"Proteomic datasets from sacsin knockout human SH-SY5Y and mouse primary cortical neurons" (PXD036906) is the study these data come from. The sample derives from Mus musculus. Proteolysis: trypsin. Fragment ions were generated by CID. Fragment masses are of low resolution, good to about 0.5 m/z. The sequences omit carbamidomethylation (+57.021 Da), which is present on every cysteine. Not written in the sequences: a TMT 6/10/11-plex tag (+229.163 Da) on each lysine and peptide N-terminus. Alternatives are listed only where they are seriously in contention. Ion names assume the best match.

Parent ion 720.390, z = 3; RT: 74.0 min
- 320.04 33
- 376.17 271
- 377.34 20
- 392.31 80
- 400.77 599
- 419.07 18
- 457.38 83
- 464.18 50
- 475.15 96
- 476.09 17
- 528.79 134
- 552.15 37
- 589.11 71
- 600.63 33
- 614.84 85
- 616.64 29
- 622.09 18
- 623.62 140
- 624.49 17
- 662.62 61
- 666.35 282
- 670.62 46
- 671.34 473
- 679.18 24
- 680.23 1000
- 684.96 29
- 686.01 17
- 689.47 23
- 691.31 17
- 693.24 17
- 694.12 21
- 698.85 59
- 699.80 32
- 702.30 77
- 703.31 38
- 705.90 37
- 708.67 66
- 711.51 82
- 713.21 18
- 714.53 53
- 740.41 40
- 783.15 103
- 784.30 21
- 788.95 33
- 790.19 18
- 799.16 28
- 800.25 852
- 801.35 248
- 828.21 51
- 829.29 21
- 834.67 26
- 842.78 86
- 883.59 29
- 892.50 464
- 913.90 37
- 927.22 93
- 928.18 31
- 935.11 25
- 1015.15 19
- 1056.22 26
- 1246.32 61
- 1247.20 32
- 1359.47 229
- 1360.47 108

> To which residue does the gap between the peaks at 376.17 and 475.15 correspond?
That is a gap of 98.98, so it matches valine (V) (residue mass 99.07).

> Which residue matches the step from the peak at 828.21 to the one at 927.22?
Here the gap is 99.01, a match for valine (V) with its residue mass of 99.07.

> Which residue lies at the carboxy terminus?
K (lysine).

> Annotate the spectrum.
y1 376.17 | y2 475.15 | y3 589.11 | y5 800.25 | y5 2+ 400.77 | y6 2+ 457.38 | y7 2+ 552.15 | y8 2+ 616.64 | y9 2+ 666.35 | b5 828.21 | b6 927.22 | b7 1056.22 | b7 2+ 528.79 | b8 1246.32 | b8 2+ 623.62 | b9 1359.47 | b9 2+ 680.23 | b12 2+ 842.78 | b13 2+ 892.50 | y5-NH3 783.15 | b8-H2O 2+ 614.84 | b9-H2O 2+ 671.34 | y1 isotope 377.34 | y2 isotope 476.09 | y5-NH3 isotope 784.30 | y5 isotope 801.35 | b5 isotope 829.29 | b6 isotope 928.18 | b8 isotope 1247.20 | b9 isotope 1360.47

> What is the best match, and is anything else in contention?
NSSYFVEW[Trp->Kynurenin]IPNNVK
ID confidence: 0.90

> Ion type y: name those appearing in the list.
y1, y2, y3, y5, y6, y7, y8 and y9.